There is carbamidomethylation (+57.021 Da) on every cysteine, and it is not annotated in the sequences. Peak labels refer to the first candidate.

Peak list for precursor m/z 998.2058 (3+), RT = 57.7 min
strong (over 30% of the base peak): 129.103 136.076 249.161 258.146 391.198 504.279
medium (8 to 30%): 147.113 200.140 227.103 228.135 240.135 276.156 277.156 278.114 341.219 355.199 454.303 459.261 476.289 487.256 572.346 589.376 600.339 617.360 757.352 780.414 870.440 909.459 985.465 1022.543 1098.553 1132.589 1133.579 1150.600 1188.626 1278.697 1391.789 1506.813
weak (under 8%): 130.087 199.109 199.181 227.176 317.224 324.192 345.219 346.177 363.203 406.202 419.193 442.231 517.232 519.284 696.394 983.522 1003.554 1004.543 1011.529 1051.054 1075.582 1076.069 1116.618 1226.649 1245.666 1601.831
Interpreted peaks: 129.103 -> y1-H2O, 130.087 -> y1-NH3, 136.076 -> imm. Y, 147.113 -> y1, 199.109 -> internal PE-CO, 199.181 -> internal LL-CO, 200.140 -> internal NL-CO, 227.103 -> internal PE, 227.176 -> internal LL, 228.135 -> internal NL, 249.161 -> a2, 258.146 -> y2-H2O, 276.156 -> y2, 277.156 -> b2, 278.114 -> internal YN, 341.219 -> internal NLL, 355.199 -> internal PEK, 363.203 -> a3, 391.198 -> b3, 442.231 -> internal PEKS, 476.289 -> a4, 487.256 -> b4-NH3, 504.279 -> b4, 519.284 -> internal LEYL, 600.339 -> b5-NH3, 696.394 -> y11 2+, 757.352 -> internal PEKSWE, 780.414 -> y6, 909.459 -> y7, 1004.543 -> y8-H2O, 1011.529 -> y16 2+, 1022.543 -> y8, 1075.582 -> y17 2+, 1132.589 -> y9-H2O, 1133.579 -> y9-NH3, 1150.600 -> y9, 1188.626 -> b19 2+, 1226.649 -> b10-H2O, 1278.697 -> y10, 1391.789 -> y11, 1506.813 -> y12, 1601.831 -> b13
Candidates:
1) LYNLLPEKSWEIDLKQLEYLIDEK 99%
Theoretical neutral mass: 2991.5845 Da; Matched intensity: 76%; Protein: Tyrosine aminotransferase (TAT, P17735); Residues whose order the peaks leave open: L1-Y2, L5-E7, S9-I12, L20-D22

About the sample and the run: Species sampled: Homo sapiens. The peptides come from proteins digested with trypsin. Acquired with HCD fragmentation.